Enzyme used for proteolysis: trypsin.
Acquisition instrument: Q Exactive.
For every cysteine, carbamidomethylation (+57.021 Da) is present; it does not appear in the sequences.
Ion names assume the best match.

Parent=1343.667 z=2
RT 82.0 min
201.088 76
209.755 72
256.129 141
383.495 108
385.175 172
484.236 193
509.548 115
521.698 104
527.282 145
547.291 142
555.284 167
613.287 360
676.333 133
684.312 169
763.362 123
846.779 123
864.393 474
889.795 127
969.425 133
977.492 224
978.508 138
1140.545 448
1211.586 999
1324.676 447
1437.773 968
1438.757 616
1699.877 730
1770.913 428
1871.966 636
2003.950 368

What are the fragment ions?
1211.586 -> y11, 1437.773 -> y13, 1699.877 -> y15, 1871.966 -> y17, 864.393 -> y8, 1140.545 -> y10, 1324.676 -> y12, 1770.913 -> y16, 977.492 -> y9, 484.236 -> int PSAEV, 684.312 -> b7, 555.284 -> b6, 527.282 -> a6, 547.291 -> y5, 256.129 -> b3, 969.425 -> b10-H2O, 676.333 -> y6, 763.362 -> y7, 201.088 -> int AE

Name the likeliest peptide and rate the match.
APSAEVEMTAYVLLAYLTSESSRPT - 0.99

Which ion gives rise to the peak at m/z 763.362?
What appears at m/z 763.362 is y7, namely the last 7 residues (SESSRPT), charge 1+.